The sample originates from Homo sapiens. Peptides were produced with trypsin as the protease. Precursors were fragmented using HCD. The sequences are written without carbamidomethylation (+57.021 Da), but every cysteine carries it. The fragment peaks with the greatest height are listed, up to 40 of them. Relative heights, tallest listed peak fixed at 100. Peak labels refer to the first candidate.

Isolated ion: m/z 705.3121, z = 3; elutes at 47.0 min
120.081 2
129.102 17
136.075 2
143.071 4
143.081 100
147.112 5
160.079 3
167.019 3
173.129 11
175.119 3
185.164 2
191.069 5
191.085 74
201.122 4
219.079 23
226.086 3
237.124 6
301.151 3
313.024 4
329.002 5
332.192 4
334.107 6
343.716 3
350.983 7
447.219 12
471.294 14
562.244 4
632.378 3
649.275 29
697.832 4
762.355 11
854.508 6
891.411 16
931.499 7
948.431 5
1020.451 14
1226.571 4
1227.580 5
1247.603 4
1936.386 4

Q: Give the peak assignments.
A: 120.081 -> immonium F | 129.102 -> y1-H2O | 147.112 -> y1 | 191.085 -> a2 | 201.122 -> y2-NH3 | 219.079 -> b2 | 332.192 -> y3 | 334.107 -> b3 | 447.219 -> y4 | 562.244 -> y5 | 649.275 -> y6 | 762.355 -> y7 | 891.411 -> y8 | 948.431 -> y17++ | 1020.451 -> y9 | 1247.603 -> y11

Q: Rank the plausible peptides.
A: SMDDDFGVVKEEISDDNAK (near certain, 99%)